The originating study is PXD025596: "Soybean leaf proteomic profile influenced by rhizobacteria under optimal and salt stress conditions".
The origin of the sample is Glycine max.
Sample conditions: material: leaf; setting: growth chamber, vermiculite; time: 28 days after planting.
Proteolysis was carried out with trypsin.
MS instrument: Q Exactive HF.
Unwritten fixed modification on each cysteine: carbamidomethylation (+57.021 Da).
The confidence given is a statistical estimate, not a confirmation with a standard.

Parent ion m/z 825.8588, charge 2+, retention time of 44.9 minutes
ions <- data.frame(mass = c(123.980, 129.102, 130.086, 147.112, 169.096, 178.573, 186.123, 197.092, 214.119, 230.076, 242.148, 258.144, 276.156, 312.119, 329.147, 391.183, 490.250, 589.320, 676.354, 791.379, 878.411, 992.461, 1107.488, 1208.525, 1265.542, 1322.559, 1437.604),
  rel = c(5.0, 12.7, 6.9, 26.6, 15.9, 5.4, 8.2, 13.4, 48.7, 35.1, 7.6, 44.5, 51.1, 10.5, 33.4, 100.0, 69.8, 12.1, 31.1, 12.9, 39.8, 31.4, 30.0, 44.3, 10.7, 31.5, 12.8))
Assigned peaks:
y1 +K 147.112
y2 +E 276.156
y3 +D 391.183
y4 +V 490.250
y5 +V 589.320
y6 +S 676.354
y7 +D 791.379
y8 +S 878.411
y9 +N 992.461
y10 +D 1107.488
y11 +T 1208.525
y12 +G 1265.542
y13 +G 1322.559
y14 +D 1437.604
b2 +VN 214.119
b3 +D 329.147
y1-H2O 129.102
y1-NH3 130.086
y2-H2O 258.144
b2-NH3 197.092
b3-NH3 312.119
a2 186.123
internal ND 230.076
Likeliest peptide: VNDGGTDNSDSVVDEK
Probability: 99%
Modified residues: none | Calculated mass: 1649.7017 Da | Precursor mass error: +0.8 ppm | Backbone bonds with an ion: 14 of 15 | Protein: AIG1-type G domain-containing protein (LOC100777600, K7KQN4) | Position in protein: 181-196 | Protein's organism: Glycine max | Measured neutral mass: 1649.703 Da